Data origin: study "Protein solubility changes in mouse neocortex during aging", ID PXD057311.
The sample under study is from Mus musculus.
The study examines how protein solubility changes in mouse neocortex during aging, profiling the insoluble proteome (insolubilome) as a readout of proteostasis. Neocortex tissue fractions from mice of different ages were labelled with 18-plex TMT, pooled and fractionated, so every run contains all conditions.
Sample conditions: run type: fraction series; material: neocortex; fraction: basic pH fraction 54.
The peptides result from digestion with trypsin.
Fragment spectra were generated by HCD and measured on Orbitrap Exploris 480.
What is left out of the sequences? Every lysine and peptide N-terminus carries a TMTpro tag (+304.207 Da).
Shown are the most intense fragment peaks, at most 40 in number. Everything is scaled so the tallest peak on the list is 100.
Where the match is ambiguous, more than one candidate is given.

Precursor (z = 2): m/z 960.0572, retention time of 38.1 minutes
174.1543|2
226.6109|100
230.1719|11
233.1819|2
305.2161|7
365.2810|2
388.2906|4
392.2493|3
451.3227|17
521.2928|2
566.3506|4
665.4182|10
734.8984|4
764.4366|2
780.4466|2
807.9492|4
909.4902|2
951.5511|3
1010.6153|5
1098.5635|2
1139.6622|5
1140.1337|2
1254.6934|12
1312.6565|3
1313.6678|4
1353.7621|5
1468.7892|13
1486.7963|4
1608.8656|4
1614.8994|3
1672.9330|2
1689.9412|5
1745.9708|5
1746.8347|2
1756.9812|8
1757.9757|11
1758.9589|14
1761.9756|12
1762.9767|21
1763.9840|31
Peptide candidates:
  SEGKEDVDK (confidence 99%)
PTMs: only the fixed ones
Monoisotopic mass: 1918.0829 Da
Precursor error: +8.8 ppm
Bond coverage: 7 of 8
Protein match: Heat shock 70 kDa protein 4L (Hspa4l, P48722)
Residues: 519-527
Species: Mus musculus
Neutral mass: 1918.100 Da
What each peak is:
- cleaved tag, 305.2161
- b1, 392.2493
- y1, 451.3227
- b2, 521.2928
- y2, 566.3506
- y3, 665.4182
- b8 2+, 734.8984
- y8 2+, 764.4366
- y4, 780.4466
- y5, 909.4902
- b4, 1010.6153
- b5, 1139.6622
- b6, 1254.6934
- b7, 1353.7621
- b8, 1468.7892